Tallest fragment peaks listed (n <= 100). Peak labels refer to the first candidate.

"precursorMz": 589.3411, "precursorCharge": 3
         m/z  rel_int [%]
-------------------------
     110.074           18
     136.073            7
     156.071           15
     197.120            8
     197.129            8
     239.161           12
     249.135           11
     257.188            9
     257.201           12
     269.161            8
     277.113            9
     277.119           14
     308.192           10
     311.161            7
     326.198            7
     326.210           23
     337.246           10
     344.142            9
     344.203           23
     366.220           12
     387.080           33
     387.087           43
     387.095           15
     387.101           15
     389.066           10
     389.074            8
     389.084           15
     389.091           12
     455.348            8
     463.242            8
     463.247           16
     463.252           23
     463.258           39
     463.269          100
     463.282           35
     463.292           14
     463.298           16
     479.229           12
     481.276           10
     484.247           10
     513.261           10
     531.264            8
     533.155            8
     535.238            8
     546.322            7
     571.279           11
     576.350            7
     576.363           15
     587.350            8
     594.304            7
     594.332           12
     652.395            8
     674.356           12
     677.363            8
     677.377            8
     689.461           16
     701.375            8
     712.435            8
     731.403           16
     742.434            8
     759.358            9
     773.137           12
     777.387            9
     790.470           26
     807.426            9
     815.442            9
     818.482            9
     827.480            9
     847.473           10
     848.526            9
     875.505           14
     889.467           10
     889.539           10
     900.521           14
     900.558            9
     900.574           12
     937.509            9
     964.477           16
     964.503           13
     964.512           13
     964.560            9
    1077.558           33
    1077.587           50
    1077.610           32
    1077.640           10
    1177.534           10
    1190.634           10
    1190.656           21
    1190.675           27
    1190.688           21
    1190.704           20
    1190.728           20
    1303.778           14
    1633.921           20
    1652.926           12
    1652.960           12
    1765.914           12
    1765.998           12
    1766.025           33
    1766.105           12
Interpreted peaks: y1 +H at 156.071, y2 +L at 269.161, y3 +P at 366.220, y4 +P at 463.269, y5 +I at 576.350, y6 +I at 689.461, y7 +E at 818.482, y8 +G at 875.505, y15 at 1652.926, b5 at 594.332, b7 +PV at 790.470, b10 +TGE at 1077.587, b11 +I at 1190.656, b12 +I at 1303.778, b12^2 at 652.395, precursor at 1765.998, PVF internal at 344.203, PVTGE internal at 484.247, PVFHPV internal at 677.377, immonium H at 110.074
Sequence: LPVFHPVTGEIIPPLH
Confidence in the match: 99%
Elemental formula: C86H132N20O20
Calculated monoisotopic mass: 1764.9927 Da
Precursor mass error: +5.0 ppm
Cleavages seen: 11 of 15
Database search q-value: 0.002
Observed mass: 1765.001 Da
Order not fixed by the main ion series: P2-H5, P6-V7

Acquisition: Sampled organism(s): Homo sapiens. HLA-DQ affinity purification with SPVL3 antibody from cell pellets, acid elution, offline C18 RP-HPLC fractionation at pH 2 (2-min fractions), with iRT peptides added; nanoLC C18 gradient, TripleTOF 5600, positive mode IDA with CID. Conditions of this sample: run type: fraction series; strain: IHW09075; material: HLA-homozygous B lymphoblastoid cells; medium: RPMI with 15% fetal bovine serum and sodium pyruvate; extract: HLA-DQ-bound peptides (SPVL3 antibody affinity eluate); fraction: RP-HPLC fraction 24. Enzyme: none (no digestion step). Instrument: TripleTOF 5600.